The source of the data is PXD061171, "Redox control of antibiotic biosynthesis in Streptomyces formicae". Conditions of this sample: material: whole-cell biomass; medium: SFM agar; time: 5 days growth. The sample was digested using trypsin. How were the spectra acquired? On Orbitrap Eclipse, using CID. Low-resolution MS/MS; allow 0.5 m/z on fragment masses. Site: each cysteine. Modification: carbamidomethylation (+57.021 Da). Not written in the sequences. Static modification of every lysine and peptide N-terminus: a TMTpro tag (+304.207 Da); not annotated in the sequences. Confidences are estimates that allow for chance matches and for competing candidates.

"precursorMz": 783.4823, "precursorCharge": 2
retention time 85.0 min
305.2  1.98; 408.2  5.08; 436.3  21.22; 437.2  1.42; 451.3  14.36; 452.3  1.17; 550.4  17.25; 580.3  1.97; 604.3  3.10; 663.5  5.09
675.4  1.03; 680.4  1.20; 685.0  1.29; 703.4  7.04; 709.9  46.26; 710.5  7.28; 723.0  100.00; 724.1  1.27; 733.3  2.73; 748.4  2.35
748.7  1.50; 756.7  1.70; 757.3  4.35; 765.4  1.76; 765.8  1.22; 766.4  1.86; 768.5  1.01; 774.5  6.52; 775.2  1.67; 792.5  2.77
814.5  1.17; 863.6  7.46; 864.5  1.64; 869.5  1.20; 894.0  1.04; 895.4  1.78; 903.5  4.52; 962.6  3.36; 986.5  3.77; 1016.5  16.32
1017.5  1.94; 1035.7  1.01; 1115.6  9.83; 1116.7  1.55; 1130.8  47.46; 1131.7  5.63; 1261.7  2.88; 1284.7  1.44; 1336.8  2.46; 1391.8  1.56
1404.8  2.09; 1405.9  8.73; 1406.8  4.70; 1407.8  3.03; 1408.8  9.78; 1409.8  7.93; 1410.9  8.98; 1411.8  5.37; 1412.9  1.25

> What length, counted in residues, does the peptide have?
Its length is 9 residues.

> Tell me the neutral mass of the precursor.
In daltons, 1564.950, from (m/z − 1.00728) × 2.

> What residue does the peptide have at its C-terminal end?
Lysine, symbol K.

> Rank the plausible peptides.
MPAVAELVK, probability 0.99

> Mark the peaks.
y1 +K = 451.3, y2 +V = 550.4, y3 +L = 663.5, y4 +E = 792.5, y5 +A = 863.6, y6 +V = 962.6, y8 +PA = 1130.8, b1 +M = 436.3, b3 +PA = 604.3, b4 +V = 703.4, b6 +AE = 903.5, b7 +L = 1016.5, b8 +V = 1115.6, a1 = 408.2, b1+i = 437.2, y1+i = 452.3, y5+i = 864.5, b7+i = 1017.5, b8+i = 1116.7, y8+i = 1131.7

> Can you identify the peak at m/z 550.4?
For m/z 550.4, the assignment is y2: the last 2 residues (VK), charge 1+.

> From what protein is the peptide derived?
Chaperone protein DnaK (dnaK, A0ABY3WCL9), residues 316 to 324.

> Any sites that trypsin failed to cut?
It has none.

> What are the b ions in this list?
b1, b3, b4, b6, b7 and b8.